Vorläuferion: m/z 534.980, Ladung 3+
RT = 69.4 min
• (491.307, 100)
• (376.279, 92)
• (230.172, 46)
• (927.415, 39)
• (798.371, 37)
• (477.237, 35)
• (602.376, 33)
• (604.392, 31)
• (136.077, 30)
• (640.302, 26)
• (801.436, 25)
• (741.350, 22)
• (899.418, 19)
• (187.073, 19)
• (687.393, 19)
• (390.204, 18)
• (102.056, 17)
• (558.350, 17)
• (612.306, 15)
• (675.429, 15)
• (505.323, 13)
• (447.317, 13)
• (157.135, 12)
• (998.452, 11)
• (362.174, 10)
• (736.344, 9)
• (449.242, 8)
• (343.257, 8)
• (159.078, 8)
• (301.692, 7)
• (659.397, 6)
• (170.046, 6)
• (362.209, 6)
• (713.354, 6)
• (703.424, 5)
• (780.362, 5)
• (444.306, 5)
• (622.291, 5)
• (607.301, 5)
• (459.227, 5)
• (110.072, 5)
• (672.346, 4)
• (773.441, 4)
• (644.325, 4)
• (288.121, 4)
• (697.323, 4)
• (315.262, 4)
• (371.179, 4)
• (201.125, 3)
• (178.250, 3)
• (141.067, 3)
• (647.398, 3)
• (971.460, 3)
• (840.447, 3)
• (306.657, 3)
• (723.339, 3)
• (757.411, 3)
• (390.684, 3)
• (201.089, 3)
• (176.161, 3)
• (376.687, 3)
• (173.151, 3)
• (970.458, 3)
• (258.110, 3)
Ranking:
1. (+229.16)-ITNENVTPEK(+229.16) - near certain, 99%
Mods: a TMT 6/10/11-plex tag on the N-terminus and a TMT 6/10/11-plex tag on K10
Chemical formula: C64[13C]8H121N15[15N]2O23
Theoretical neutral mass: 1601.9030 Da
Share of listed intensity explained: 34%
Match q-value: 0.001
Observed mass: 1601.918 Da
Order not shown by the fragments: none
Marked peaks:
376.28 → y1
230.17 → intact tag
602.38 → y3
801.44 → b5
687.39 → b4
102.06 → immonium E
558.35 → b3
505.32 → y2
343.26 → b1
301.69 → y3^2
659.40 → a4
703.42 → y4
444.31 → b2
773.44 → a5
315.26 → a1

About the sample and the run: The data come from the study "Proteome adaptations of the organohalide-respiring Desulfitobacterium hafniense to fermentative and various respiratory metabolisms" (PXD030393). Organism: Desulfitobacterium hafniense DCB-2. Experimental condition: strain: DCB-2; material: cells; extract: OFF-Gel peptide fraction; fraction: 02. Proteolytic enzyme: trypsin. Acquired on Orbitrap Fusion Lumos with HCD.